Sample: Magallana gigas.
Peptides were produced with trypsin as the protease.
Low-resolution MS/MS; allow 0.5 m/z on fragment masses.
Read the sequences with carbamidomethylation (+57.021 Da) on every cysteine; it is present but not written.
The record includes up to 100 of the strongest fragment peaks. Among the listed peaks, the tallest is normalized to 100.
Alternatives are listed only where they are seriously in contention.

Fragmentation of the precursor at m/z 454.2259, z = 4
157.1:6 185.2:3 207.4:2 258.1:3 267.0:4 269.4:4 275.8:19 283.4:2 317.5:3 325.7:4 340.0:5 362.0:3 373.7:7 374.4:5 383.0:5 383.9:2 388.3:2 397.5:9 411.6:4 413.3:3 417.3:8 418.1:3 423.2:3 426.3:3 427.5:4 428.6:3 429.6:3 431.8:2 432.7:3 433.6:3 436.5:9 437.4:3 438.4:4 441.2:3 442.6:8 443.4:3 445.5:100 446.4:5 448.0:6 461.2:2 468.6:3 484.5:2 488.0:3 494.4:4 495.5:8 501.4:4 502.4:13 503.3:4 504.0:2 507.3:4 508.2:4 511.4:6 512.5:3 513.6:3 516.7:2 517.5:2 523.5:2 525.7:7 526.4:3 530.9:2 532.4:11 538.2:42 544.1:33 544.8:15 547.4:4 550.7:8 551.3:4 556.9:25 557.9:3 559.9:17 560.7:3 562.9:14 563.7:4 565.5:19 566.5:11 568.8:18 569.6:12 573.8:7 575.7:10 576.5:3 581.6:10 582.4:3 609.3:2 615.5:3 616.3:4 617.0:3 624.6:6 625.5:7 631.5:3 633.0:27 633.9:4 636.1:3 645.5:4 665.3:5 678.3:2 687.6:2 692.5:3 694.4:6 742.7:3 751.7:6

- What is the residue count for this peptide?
  The peptide is 15 residues long.

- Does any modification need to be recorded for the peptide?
  Negative.

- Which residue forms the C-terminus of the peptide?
  Residue: lysine (K).

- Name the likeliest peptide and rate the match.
  ALKDHLDQEVDHHEK
Confidence: confident

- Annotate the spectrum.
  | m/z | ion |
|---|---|
| 185.2 | b2 |
| 275.8 | y4++ |
| 397.5 | b7++ |
| 413.3 | y3 |
| 502.4 | y8-H2O++ |
| 532.4 | y4-H2O |
| 538.2 | y13-H2O+++ |
| 544.1 | y13+++ |
| 556.9 | b14+++ |
| 559.9 | y9-H2O++ |
| 565.5 | b5 |
| 568.8 | y9++ |
| 575.7 | b10++ |
| 633.0 | b11++ |

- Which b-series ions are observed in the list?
  b2, b5, b7, b10, b11 and b14.

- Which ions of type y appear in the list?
  y3, y4, y9 and y13.